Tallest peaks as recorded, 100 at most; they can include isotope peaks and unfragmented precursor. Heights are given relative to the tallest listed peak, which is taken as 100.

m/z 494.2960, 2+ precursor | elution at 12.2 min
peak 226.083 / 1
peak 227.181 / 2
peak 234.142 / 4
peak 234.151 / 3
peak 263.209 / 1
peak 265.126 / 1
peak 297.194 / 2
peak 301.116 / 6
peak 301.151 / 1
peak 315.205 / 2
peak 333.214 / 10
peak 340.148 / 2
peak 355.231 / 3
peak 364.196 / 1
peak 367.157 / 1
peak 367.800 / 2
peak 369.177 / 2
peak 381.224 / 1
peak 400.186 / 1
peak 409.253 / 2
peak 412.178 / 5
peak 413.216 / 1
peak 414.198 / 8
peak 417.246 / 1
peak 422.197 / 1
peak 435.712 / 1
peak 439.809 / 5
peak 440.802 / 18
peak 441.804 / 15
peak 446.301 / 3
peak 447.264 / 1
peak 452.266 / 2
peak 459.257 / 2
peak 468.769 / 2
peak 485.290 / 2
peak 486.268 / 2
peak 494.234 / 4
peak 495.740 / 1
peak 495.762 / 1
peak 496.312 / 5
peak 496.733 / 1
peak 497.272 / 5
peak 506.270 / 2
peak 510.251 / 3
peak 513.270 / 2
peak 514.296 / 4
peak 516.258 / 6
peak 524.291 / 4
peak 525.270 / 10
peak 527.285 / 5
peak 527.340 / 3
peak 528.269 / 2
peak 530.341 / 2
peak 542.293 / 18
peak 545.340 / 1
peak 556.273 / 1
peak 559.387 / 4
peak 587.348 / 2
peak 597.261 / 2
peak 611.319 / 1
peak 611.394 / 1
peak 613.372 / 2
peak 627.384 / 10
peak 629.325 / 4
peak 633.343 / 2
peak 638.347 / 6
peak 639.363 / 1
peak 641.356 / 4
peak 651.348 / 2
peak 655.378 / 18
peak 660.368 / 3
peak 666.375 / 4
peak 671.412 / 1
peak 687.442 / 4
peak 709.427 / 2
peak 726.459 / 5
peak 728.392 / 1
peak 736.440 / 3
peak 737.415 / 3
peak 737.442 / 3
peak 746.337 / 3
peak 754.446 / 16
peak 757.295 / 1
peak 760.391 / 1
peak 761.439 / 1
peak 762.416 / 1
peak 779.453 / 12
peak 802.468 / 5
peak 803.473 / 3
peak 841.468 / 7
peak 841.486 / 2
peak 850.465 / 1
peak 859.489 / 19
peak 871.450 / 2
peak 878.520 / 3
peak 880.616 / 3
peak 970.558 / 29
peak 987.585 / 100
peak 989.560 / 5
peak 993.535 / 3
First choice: KGDQIIVSK
Estimated confidence: 99%
Modifications: none | Mass error: +1.4 ppm | Explained intensity: 53% | Bond coverage: 8 of 8 | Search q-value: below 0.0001 | From protein: ferredoxin--NADP(+) reductase (fpr, Q57F28) | Protein's organism: Brucella abortus
Ions assigned:
mz,ion
234.142,y2
301.116,GDQ internal
301.151,b3
315.205,y3-H2O
333.214,y3
412.178,b4-NH3
414.198,GDQI internal
446.301,y4
485.290,parent-H2O++
514.296,a5
525.270,b5-NH3
542.293,b5
559.387,y5
627.384,a6
638.347,b6-NH3
655.378,b6
687.442,y6
736.440,b7-H2O
737.415,b7-NH3
737.442,b7-H2O isotope
754.446,b7
802.468,y7
803.473,y7 isotope
841.486,b8
859.489,y8
987.585,parent

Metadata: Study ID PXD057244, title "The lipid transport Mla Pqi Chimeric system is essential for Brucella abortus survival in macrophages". This one is from Brucella abortus. Conditions of this sample: material: cell lysate; extract: Strep-tag affinity pull-down of MpcA (MagStrep XT beads). Proteins were proteolysed with trypsin. The mass spectrometer was timsTOF Pro.